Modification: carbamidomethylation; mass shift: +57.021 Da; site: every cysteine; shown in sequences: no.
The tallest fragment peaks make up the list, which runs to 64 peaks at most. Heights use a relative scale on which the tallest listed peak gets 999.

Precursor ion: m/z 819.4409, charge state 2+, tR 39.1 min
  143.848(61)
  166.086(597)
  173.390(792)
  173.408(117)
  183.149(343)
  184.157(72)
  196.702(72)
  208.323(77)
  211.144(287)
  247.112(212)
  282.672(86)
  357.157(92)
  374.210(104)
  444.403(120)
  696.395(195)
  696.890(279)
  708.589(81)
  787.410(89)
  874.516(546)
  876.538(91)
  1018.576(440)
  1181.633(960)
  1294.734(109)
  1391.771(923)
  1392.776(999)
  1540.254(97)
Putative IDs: {"VM[Oxidation]PIYGSPVTLAFAR": 0.90}
Formula: C76H120N18O20S | Share of listed intensity explained: 67% | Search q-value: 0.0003 | Source protein: Ribonuclease J 1 (rnjA, A0A0D8FVU2) | Organism: Ferrimicrobium acidiphilum | Observed mass: 1636.867 Da
Labelled peaks:
  143.848(61) "unassigned"
  166.086(597) "unassigned"
  173.390(792) "unassigned"
  173.408(117) "unassigned"
  183.149(343) "internal-PI-CO"
  184.157(72) "unassigned"
  196.702(72) "unassigned"
  208.323(77) "unassigned"
  211.144(287) "internal-PI"
  247.112(212) "b_2"
  282.672(86) "unassigned"
  357.157(92) "unassigned"
  374.210(104) "internal-PIY"
  444.403(120) "unassigned"
  696.395(195) "y_13++"
  696.890(279) "y_13++ M+1"
  708.589(81) "unassigned"
  787.410(89) "unassigned"
  874.516(546) "y_8"
  876.538(91) "unassigned"
  1018.576(440) "y_10"
  1181.633(960) "y_11"
  1294.734(109) "unassigned"
  1391.771(923) "y_13"
  1392.776(999) "y_13 M+1"
  1540.254(97) "unassigned"

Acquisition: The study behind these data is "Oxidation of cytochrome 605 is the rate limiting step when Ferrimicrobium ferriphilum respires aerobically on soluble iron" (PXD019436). The sample comes from Ferrimicrobium acidiphilum DSM 19497. Conditions of this sample: run type: fraction series; strain: DSM 19497; material: cells; fraction: basic reverse phase fraction 05. Cleaved with trypsin. Run on Orbitrap Fusion, fragmented with HCD.